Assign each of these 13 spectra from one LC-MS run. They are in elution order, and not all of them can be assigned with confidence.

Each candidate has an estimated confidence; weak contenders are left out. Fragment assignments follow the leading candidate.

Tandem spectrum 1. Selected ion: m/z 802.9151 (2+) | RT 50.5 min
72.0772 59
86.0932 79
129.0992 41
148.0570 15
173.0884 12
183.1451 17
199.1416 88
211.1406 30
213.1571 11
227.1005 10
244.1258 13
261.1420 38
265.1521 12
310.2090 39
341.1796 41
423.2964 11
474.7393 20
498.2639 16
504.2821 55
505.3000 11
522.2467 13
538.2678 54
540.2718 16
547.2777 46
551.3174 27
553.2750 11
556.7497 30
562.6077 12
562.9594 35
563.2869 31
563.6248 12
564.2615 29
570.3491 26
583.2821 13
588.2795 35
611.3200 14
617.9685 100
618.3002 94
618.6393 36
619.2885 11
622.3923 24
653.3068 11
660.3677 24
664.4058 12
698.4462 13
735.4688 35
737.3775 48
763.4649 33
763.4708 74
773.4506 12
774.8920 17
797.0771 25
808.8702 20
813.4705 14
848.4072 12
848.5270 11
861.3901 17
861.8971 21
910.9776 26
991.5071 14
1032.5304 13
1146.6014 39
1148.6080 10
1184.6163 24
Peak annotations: y11 at 1148.6080
Candidate peptides:
1. TAVNAYITNAPDGGIK - 0.60
2. something else - 0.40

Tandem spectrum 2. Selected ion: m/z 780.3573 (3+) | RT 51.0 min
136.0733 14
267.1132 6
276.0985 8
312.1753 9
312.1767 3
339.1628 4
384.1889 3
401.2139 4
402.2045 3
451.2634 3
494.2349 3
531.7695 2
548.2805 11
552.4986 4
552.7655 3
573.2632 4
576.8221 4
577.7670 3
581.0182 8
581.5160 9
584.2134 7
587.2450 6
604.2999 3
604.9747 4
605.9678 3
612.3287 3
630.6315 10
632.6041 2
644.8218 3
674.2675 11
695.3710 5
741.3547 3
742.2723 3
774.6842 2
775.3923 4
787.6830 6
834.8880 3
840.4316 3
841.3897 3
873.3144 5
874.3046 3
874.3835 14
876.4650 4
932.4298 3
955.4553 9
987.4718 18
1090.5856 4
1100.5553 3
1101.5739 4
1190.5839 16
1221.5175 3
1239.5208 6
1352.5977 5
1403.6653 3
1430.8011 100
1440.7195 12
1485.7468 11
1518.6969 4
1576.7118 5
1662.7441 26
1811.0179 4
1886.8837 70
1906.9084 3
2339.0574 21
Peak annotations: y2 +HR at 312.1767; y4 +C(cam)D at 587.2450; y5 +S at 674.2675; y7 +SL at 874.3835; y8 +I at 987.4718; y8^2+ at 494.2349; y9 +I at 1100.5553; y11^2+ +ST at 644.8218; y12 +D at 1403.6653; y13 +D at 1518.6969; y15 +SG at 1662.7441; b4 at 401.2139; b5 +F at 548.2805; b6^2+ +E at 339.1628; b12 at 1239.5208; b13 +I at 1352.5977; b4-NH3 at 384.1889; b12-H2O at 1221.5175; parent-NH3^3+ at 774.6842; parent at 2339.0574
Candidate peptides:
1. KGTNFESGDDSTIISLSC(cam)DHR - 0.99
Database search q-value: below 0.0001

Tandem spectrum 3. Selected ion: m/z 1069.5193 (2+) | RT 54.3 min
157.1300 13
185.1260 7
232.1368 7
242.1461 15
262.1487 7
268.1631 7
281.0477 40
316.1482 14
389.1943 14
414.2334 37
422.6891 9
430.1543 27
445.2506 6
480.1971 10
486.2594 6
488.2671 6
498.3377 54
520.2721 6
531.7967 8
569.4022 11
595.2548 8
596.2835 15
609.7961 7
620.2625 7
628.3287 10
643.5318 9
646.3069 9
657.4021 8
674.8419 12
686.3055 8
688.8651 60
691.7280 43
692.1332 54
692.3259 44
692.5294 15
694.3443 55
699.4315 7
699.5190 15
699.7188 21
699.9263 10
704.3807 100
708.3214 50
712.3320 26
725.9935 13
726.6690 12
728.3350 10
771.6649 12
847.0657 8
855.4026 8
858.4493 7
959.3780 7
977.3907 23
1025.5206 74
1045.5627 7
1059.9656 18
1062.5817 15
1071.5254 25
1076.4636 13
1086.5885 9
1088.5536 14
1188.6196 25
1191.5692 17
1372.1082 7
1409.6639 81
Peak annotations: y5 at 569.4022; y9 at 1062.5817; y9^2+ at 531.7967; b9 at 977.3907; b10 +V at 1076.4636; y9-NH3 at 1045.5627; b9-H2O at 959.3780
Candidate peptides:
1. M(ox)PETQSGTEVYNTDPLIVK - 0.60
2. something else - 0.40

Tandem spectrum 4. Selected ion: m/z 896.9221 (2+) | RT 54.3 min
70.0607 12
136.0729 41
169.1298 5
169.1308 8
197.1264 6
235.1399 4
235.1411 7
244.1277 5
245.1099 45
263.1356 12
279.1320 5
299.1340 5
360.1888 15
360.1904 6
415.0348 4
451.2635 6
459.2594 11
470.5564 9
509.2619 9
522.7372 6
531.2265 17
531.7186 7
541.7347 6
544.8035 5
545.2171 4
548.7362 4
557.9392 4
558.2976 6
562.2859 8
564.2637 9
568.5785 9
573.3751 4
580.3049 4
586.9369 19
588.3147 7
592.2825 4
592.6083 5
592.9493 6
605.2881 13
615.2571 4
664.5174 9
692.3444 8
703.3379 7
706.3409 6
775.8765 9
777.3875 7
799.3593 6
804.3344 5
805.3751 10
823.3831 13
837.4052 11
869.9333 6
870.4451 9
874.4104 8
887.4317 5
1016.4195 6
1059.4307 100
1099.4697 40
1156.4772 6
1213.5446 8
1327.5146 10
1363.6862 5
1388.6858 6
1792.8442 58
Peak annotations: y6 at 692.3444; parent at 1792.8442
Candidate peptides:
1. DNDAEKIDSLSEELSK - 0.60
2. something else - 0.40

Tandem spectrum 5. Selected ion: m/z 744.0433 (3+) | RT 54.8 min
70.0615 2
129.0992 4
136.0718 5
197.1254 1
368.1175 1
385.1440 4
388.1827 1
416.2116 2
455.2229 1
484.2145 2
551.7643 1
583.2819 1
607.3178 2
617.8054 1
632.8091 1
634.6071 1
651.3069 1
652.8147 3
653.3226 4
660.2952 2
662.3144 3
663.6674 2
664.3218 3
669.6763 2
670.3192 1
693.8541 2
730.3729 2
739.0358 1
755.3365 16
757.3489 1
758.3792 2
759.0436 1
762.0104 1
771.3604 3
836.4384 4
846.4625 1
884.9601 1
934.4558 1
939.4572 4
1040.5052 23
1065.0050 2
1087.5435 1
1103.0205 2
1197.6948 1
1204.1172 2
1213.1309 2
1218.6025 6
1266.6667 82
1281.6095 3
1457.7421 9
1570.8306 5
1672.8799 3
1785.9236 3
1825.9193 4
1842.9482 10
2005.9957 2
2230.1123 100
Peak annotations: y11^2+ at 693.8541; y12 +A at 1457.7421; y13 +I at 1570.8306; y14^2+ +T at 836.4384; y15 +N at 1785.9236; y16 +G at 1842.9482; y17 +Y at 2005.9957; b3 +(pyro)-QIY at 388.1827; b6 +GNT at 660.2952; y15-NH3^2+ at 884.9601; y16-NH3 at 1825.9193; a2 at 197.1254; parent at 2230.1123
Candidate peptides:
1. (pyro)-QIYGNTIASERPEHVLYEK - 0.90
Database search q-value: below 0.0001
Source protein: NAD-dependent aldehyde dehydrogenase (CPM_0623, A0A1N5TPY2)

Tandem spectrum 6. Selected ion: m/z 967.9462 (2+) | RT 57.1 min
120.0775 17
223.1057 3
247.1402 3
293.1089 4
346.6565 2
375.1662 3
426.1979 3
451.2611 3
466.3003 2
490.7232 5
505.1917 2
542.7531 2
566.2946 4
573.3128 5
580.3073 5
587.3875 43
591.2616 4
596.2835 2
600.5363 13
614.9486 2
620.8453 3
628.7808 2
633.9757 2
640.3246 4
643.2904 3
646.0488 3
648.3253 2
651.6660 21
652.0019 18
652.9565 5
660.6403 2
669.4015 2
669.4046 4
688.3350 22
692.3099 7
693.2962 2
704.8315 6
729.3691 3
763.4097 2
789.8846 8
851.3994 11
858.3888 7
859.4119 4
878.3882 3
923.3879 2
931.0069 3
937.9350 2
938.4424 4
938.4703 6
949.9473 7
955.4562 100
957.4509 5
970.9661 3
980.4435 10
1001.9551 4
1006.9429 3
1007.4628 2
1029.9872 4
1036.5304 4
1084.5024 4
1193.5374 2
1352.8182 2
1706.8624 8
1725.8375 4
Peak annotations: y3 +LYR at 451.2611; y4 +E at 580.3073; y6 +DY at 858.3888; y7 +P at 955.4562; y8 +E at 1084.5024; y8^2+ at 542.7531; b6 at 688.3350; b7 +Y at 851.3994; b7^2+ at 426.1979; b8 +E at 980.4435; b8^2+ at 490.7232; y7-NH3 at 938.4424; int. YEPD at 505.1917
Candidate peptides:
1. KEDAMLYEPDYELYR - 0.90
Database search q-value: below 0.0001
Source protein: Small ribosomal subunit protein eS24 (rps24e, A0A1N5V8J5)

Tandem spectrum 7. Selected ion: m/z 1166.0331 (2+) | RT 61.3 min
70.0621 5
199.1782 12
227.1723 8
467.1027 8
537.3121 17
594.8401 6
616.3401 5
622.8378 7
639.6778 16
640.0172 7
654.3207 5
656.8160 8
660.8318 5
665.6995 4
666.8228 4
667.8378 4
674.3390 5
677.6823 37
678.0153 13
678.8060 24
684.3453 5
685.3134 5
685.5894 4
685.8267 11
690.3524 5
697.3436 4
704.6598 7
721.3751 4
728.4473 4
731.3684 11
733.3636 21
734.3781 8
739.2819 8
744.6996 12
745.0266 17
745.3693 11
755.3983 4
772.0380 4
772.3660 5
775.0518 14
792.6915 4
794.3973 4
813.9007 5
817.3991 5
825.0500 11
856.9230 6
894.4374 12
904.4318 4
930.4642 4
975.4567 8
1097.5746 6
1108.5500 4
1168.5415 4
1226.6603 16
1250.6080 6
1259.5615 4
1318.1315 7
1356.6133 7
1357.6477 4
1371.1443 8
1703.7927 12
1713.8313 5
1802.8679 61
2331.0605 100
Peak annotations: y5 at 616.3401; y6 +D at 731.3684; y7 +Y at 894.4374; y10 +DSY at 1259.5615; y11 +P at 1356.6133; y11^2+ at 678.8060; b7 at 817.3991; b8 +S at 904.4318; b9 +A at 975.4567; parent at 2331.0605; imm(P) at 70.0621
Candidate peptides:
1. NEGIQFQSAPDSYYDELAQR - 0.90
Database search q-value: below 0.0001

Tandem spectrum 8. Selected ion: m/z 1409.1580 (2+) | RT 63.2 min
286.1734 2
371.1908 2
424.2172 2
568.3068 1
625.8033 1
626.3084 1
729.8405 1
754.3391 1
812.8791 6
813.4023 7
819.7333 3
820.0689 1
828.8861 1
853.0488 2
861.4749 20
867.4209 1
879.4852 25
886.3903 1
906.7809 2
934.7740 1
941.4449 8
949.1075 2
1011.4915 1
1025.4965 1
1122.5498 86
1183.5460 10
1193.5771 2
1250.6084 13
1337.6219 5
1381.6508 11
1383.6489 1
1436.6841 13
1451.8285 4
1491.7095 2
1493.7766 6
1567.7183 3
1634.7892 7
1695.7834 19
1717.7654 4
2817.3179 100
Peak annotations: y6 at 754.3391; y7 +L at 867.4209; y9 +GT at 1025.4965; y10 +P at 1122.5498; y11 +A at 1193.5771; y12 +G at 1250.6084; y13 +M at 1381.6508; y16 +PGV at 1634.7892; b3 +LAT at 286.1734; b6 +PAN at 568.3068; b9 +WQE at 1011.4915; b11 +GD at 1183.5460; b13 +PG at 1337.6219; b14 +V at 1436.6841; b15 +M at 1567.7183; b17 +GA at 1695.7834; parent at 2817.3179
Candidate peptides:
1. LATPANWQEGDPGVMGAPGTLEESYAR - 0.90
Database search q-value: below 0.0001
Source protein: Peroxiredoxin (CPM_1688, A0A1N5W8P0)

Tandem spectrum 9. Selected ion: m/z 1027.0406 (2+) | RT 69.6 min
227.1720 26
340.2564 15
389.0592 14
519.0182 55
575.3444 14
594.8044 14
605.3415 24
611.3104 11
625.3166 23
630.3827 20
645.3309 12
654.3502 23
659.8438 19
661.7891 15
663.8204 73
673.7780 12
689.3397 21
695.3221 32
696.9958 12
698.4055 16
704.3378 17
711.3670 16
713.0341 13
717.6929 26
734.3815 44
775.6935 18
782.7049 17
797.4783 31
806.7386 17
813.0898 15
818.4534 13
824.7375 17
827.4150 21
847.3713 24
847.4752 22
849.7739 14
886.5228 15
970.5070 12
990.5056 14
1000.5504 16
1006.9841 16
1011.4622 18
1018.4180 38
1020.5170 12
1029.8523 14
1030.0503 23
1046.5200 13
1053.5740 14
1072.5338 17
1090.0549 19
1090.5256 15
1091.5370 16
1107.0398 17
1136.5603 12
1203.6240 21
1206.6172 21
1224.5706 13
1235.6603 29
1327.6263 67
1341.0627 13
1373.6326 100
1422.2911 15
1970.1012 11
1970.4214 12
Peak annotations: y5 at 605.3415; y6 +E at 734.3815; y7 +I at 847.4752; y17^2+ at 970.5070; b11 at 1206.6172; y12-NH3^2+ at 704.3378
Candidate peptides:
1. IPTGIFYQNTAIESFPVR - 0.60
2. something else - 0.40

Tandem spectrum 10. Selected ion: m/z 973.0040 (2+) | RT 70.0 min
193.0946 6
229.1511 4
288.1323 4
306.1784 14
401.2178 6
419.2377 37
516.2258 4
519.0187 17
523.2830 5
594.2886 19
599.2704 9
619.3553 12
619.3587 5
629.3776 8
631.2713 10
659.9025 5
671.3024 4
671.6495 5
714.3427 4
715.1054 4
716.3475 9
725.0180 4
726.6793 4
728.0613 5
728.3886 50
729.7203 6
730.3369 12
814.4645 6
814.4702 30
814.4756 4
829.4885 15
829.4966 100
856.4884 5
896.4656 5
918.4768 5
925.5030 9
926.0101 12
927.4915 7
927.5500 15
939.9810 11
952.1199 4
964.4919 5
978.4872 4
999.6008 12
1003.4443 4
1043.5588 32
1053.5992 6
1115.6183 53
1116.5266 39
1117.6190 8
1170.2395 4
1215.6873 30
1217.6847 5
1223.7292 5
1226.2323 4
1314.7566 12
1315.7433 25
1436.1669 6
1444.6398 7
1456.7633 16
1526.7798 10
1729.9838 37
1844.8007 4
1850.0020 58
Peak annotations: y3 +PFR at 419.2377; y5 +SI at 619.3553; y7 +PI at 829.4966; y9 +GI at 999.6008; y11 +SE at 1215.6873; y12 +V at 1314.7566; b6 at 631.2713; b7 +V at 730.3369; b10 +SEG at 1003.4443; b11 +I at 1116.5266; b15 at 1526.7798; parent-NH3^2+ at 964.4919
Candidate peptides:
1. DTNSNVVSEGIPISIPFR - 0.90
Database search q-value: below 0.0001
Source protein: PRC-barrel domain protein (CPM_0865, A0A1N5UBV0)

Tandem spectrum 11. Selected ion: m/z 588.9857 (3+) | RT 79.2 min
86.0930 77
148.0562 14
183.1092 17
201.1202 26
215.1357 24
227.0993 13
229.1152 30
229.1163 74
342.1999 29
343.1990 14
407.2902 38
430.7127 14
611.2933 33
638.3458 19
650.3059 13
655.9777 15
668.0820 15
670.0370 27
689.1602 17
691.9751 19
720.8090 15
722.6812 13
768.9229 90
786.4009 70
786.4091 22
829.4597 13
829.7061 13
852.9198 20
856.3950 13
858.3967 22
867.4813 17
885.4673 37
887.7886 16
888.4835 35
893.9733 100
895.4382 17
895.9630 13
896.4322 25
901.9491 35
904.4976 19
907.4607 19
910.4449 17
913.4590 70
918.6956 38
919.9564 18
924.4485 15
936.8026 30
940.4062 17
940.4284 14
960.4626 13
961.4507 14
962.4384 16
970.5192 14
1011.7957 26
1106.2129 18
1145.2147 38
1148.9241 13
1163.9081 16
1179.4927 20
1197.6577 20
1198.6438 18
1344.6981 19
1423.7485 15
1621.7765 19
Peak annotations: y6 at 786.4009; y8 +AI at 970.5192; y10 +LN at 1197.6577; y12 +PE at 1423.7485; y13^2+ +I at 768.9229; b2 +EV at 229.1163; b3 +I at 342.1999; a2 at 201.1202; int. PELNAI at 638.3458
Candidate peptides:
1. EVIPELNAIYTFVEK - 0.90
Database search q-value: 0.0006
Source protein: GvpD gas vesicle protein, contains RecA/KaiC family ATPase domain (CPM_0402, A0A1N5T216)

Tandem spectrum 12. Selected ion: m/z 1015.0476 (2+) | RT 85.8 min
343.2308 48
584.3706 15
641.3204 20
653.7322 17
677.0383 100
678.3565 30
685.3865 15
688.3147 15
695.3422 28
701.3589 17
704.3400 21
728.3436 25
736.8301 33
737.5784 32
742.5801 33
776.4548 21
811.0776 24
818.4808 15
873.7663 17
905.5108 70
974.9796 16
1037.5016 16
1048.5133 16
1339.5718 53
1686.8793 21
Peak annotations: y3 +PVK at 343.2308; y6 +AGL at 584.3706; y8 +SF at 818.4808; y9 +S at 905.5108; b6 at 641.3204; b17 at 1686.8793
Candidate peptides:
1. ENGLQVLVDGVSSFAGLPVK - 0.90
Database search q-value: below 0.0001

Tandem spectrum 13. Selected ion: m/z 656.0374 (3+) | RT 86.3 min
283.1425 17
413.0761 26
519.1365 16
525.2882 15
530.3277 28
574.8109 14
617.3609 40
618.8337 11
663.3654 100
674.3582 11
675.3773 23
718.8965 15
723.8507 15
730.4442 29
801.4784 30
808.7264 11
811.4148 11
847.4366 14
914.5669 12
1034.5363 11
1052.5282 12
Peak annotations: y5 at 530.3277; y6 +S at 617.3609; y7 +I at 730.4442; y8 +A at 801.4784; y9 +L at 914.5669; b10 at 1052.5282; b10-H2O at 1034.5363; a2 at 283.1425
Candidate peptides:
1. YFNTLGAALTLAISGVNIK - 0.90
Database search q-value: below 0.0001
Source protein: 2-oxoglutarate synthase subunit KorA (CPM_1378, A0A1N5VI61)

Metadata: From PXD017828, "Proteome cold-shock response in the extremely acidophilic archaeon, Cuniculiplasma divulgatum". Sampled organism(s): Cuniculiplasma divulgatum. The study asks how the acidophilic archaeon Cuniculiplasma divulgatum responds to a short cold shock. Triplicate exponential cultures grown at 37 °C were split; one half was placed at 0 °C for 3 h while the other half stayed at 37 °C, and intracellular proteomes were compared by label-free quantification. The sample: strain: S5 (JCM 30642T); material: cells; medium: modified DSMZ medium 88. The enzyme used for digestion was trypsin.